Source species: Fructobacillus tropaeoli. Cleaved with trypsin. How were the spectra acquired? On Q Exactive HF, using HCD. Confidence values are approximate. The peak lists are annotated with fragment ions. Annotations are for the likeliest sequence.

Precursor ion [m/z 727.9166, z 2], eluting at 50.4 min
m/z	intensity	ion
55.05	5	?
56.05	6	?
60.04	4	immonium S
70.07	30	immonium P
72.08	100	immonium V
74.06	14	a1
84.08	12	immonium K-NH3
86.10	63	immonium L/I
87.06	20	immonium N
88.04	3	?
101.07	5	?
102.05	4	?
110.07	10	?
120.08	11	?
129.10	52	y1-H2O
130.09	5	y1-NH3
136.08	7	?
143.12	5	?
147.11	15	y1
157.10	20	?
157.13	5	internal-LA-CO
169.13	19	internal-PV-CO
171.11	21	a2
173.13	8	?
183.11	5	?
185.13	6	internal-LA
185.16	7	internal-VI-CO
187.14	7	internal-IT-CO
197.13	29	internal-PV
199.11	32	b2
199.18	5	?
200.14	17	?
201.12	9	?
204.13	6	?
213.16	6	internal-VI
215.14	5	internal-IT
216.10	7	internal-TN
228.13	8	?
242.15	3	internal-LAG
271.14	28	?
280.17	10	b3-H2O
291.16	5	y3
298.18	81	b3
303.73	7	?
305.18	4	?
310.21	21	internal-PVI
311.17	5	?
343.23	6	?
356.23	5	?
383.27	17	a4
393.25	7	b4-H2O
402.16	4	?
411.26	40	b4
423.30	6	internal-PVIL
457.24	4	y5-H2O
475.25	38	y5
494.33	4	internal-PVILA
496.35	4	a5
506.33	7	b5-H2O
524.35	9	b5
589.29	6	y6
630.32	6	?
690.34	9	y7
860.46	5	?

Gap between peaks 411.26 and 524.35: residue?
A gap of 113.09 fits leucine or isoleucine (L/I), residue mass 113.08.

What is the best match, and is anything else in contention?
TPVILAGITNPSGSK [0.99]

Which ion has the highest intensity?
m/z 72.08 is labelled immonium V, which refers to the immonium ion of valine.

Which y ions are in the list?
y1, y3, y5, y6 and y7.

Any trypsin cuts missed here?
None.